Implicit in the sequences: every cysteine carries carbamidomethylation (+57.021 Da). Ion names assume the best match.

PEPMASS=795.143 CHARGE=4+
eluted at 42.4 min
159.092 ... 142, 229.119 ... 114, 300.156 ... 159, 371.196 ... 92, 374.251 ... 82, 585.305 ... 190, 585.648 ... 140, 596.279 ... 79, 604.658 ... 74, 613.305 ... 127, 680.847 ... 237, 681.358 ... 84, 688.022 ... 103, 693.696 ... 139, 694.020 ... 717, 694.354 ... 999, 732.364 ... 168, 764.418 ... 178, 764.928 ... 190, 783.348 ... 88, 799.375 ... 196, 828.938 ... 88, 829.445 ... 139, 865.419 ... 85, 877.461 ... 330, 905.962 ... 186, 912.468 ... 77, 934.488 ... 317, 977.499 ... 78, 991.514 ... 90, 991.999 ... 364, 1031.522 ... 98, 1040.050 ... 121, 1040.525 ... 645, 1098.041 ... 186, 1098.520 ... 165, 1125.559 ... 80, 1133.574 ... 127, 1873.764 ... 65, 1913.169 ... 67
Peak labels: 374.251 = y3, 764.418 = y14^2+, 828.938 = y15^2+, 877.461 = y16^2+, 585.305 = y16^3+, 934.488 = y18^2+, 991.999 = y19^2+, 1040.525 = y20^2+, 694.020 = y20^3+, 1098.041 = y21^2+, 732.364 = y21^3+, 229.119 = b2, 300.156 = b3, 371.196 = b4, 799.375 = b7, 912.468 = b8, 1098.520 = b10, 1031.522 = y20-H2O^2+, 159.092 = immonium W, 694.354 = y20^3+ 13C, 829.445 = y15^2+ 13C
Top candidate: IDAAQNWLADPN[+0.9840]GGPEGEEQIRGALAEARK (99%)
Mods: deamidation on N12; Molecular formula: C135H213N41O48; Species: Homo sapiens; Measured neutral mass: 3176.543 Da; Stretches of unproven order: I1-D2, Q5-W7, G17-E27, A28-K30

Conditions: Organism(s): Homo sapiens. The peptides result from digestion with trypsin. These are HCD spectra.